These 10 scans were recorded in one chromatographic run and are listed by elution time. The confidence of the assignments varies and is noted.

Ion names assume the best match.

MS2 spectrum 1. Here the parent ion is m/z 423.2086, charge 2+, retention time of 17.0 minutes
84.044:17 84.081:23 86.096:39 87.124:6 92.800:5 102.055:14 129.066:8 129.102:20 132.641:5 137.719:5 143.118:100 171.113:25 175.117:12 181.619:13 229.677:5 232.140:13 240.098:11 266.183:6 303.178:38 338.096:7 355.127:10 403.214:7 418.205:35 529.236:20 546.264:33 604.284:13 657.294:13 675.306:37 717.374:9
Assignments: {"175.117": "y1", "232.140": "y2", "303.178": "y3", "418.205": "y4", "546.264": "y5", "675.306": "y6", "171.113": "b2", "529.236": "y5-NH3", "657.294": "y6-H2O", "143.118": "a2", "129.066": "int. AG", "84.044": "immonium E-H2O", "86.096": "immonium L/I", "102.055": "immonium E"}
Best match: GLEQDAGR, 0.98
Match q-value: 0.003
Order not fixed by the main ion series: G1-L2

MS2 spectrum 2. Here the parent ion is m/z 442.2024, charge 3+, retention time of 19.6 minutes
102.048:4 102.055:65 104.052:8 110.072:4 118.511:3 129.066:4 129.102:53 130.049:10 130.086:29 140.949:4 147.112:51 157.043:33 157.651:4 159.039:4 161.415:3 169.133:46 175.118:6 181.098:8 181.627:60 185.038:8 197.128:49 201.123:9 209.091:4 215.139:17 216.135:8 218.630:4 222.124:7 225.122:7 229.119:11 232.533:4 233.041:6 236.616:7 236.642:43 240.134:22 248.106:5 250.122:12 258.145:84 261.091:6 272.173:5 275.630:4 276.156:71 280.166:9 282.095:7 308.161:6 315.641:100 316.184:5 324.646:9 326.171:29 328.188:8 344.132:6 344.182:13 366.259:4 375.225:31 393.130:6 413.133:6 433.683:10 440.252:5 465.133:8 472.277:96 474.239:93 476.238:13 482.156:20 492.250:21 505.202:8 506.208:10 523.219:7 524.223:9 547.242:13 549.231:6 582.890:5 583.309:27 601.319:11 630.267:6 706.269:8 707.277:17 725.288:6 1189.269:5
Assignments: no assignments
Best match: no peptide assigned

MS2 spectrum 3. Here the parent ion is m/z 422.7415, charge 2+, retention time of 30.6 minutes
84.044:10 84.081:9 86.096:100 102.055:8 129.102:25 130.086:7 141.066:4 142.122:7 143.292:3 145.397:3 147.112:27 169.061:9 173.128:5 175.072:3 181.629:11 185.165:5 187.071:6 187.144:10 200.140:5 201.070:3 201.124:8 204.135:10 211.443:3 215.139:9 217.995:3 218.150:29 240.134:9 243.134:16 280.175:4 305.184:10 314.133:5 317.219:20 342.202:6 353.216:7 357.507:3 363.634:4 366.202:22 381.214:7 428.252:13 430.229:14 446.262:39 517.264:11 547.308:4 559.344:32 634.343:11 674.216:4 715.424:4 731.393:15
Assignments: {"147.112": "y1", "218.150": "y2", "317.219": "y3", "446.262": "y4", "559.344": "y5", "280.175": "y5++", "187.071": "b2", "129.102": "y1-H2O", "130.086": "y1-NH3", "200.140": "y2-H2O", "201.124": "y2-NH3", "428.252": "y4-H2O", "169.061": "b2-H2O", "381.214": "b4-H2O", "102.055": "a1", "215.139": "int. IE-CO", "243.134": "int. IE", "342.202": "int. VIE", "84.044": "immonium E-H2O", "84.081": "immonium K-NH3", "86.096": "immonium L/I"}
Best match: EGVIEVAK, 0.98
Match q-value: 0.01
Order not fixed by the main ion series: E1-G2

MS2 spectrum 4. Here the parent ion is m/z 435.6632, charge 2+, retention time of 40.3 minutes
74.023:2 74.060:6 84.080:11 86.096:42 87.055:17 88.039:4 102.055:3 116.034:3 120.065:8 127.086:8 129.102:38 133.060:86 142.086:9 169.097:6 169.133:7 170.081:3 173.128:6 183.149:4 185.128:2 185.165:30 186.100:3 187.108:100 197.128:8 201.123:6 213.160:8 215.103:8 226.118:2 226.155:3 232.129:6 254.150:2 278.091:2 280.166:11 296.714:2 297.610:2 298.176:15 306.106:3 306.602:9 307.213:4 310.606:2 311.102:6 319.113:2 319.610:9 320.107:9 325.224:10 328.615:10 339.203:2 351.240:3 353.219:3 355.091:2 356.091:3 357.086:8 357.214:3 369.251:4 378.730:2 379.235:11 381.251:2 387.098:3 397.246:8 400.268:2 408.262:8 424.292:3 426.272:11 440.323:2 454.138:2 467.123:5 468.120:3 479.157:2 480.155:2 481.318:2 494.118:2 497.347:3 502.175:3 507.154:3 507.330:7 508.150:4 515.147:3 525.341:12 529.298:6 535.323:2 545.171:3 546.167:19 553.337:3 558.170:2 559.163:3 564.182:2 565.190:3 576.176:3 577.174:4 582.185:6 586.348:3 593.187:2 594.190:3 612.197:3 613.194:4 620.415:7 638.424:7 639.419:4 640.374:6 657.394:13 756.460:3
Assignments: no assignments
Best match: not identified

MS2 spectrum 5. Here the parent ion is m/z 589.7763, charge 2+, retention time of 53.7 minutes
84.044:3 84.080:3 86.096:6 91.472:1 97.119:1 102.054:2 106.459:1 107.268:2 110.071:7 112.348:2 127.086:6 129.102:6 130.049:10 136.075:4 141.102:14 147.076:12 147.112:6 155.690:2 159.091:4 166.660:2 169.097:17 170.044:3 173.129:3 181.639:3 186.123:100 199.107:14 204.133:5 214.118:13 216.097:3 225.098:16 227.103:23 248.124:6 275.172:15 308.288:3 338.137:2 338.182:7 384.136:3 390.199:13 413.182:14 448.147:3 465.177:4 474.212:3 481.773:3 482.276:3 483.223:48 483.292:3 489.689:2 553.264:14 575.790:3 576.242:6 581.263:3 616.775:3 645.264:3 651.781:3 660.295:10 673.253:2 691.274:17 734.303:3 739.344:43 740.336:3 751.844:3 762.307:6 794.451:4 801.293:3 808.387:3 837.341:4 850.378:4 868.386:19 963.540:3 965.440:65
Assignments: no assignments
Best match: none found

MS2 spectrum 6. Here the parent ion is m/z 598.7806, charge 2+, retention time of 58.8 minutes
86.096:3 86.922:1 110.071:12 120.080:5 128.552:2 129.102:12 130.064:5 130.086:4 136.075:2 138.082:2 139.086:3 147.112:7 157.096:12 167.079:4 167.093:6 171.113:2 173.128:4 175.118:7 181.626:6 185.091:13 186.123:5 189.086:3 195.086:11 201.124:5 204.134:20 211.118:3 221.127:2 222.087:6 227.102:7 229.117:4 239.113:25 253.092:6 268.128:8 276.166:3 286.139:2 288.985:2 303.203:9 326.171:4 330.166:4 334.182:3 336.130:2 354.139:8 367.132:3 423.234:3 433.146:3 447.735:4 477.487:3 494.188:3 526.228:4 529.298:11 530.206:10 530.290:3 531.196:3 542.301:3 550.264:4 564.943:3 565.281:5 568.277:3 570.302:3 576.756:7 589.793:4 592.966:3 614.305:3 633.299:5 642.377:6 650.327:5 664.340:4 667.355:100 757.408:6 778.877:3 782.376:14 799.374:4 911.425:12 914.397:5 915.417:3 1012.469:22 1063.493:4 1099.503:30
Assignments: no assignments
Best match: unidentified
A peptide near this m/z would explain some peaks: THDITFANHDLPEVGK, 3+, precursor 598.63. Ions: y1 147.112, y2 204.134, b2 239.113, y3 303.203, b3 354.139, y5 529.298, b5 568.277, y7 757.408

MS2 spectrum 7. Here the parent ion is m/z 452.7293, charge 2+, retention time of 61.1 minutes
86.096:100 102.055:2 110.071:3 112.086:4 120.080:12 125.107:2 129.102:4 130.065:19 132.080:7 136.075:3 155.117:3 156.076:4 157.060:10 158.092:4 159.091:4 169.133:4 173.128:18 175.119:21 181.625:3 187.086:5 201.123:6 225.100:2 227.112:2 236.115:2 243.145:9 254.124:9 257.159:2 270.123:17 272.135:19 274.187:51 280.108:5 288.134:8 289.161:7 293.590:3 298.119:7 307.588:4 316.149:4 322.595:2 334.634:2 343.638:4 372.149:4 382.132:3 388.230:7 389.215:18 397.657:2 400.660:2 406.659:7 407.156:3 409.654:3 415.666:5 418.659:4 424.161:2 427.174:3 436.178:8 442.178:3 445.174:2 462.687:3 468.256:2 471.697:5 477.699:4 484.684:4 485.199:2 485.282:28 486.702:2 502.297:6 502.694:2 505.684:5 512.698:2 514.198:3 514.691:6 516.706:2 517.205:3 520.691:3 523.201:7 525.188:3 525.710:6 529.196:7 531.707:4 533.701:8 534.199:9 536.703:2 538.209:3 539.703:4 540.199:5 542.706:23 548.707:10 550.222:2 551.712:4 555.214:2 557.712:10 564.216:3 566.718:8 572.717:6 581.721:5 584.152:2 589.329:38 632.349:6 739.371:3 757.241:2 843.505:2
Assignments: {"175.119": "y1", "274.187": "y2", "389.215": "y3", "502.297": "y4", "589.329": "y5", "158.092": "y1-NH3", "257.159": "y2-NH3", "298.119": "b2-H2O", "102.055": "a1", "288.134": "a2", "316.149": "int. SLD", "86.096": "immonium L/I", "112.086": "immonium R-NH3", "159.091": "immonium W"}
Best match: EWSLDVR, 0.90
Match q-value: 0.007
Order not fixed by the main ion series: E1-W2

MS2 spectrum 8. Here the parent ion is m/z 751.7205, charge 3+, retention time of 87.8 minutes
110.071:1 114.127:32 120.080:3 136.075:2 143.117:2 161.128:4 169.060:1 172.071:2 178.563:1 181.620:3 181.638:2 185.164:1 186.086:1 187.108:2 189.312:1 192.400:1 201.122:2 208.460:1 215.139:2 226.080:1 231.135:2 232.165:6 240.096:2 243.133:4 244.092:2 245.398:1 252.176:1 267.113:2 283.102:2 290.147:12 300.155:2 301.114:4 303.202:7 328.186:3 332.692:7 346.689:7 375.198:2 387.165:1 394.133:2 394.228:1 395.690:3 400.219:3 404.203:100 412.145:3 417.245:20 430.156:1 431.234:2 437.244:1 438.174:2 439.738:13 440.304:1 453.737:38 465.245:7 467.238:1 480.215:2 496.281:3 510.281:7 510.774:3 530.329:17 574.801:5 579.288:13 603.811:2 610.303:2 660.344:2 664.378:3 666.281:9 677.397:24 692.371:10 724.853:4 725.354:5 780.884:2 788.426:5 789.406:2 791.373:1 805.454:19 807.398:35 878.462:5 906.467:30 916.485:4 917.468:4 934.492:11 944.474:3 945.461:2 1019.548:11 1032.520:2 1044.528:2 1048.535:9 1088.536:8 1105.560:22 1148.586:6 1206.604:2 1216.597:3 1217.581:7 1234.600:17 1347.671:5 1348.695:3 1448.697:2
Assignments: no assignments
Best match: not identified

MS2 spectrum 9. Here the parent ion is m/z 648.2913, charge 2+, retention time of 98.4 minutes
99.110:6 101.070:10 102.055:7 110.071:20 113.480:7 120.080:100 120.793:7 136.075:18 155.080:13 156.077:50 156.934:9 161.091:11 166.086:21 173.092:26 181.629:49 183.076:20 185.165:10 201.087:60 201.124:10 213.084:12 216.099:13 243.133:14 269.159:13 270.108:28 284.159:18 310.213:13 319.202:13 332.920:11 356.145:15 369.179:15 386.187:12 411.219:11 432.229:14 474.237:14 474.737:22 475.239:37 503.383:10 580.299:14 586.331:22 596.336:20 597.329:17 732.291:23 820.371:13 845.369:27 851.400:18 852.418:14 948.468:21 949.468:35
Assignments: no assignments
Best match: unidentified

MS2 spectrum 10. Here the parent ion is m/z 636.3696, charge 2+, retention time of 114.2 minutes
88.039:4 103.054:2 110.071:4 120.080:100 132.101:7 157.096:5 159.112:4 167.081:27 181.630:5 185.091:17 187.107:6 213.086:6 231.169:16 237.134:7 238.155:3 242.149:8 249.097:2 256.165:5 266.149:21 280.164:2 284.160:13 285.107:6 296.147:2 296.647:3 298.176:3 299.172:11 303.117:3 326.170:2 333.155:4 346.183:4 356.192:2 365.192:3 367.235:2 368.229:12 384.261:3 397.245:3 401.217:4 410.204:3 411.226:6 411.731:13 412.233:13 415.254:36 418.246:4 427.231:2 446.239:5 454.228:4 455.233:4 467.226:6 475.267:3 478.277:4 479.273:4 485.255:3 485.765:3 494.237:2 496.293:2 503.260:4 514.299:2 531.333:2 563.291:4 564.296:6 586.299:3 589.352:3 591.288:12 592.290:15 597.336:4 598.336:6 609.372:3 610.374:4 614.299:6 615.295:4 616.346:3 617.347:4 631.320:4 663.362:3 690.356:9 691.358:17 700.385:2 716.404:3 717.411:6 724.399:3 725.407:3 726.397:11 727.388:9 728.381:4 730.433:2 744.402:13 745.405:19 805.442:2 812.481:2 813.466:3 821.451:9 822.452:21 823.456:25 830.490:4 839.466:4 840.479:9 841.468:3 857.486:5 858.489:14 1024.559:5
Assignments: no assignments
Best match: unassigned

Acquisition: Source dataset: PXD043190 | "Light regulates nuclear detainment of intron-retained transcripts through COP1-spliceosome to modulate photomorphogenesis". The sample originates from Arabidopsis thaliana. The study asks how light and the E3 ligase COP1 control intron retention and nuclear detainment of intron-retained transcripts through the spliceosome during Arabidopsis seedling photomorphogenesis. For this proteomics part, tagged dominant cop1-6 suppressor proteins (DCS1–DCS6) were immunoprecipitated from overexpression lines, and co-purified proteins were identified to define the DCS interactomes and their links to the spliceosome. enzyme=trypsin. For these measurements the instrument was Orbitrap Fusion and fragmentation was done by HCD.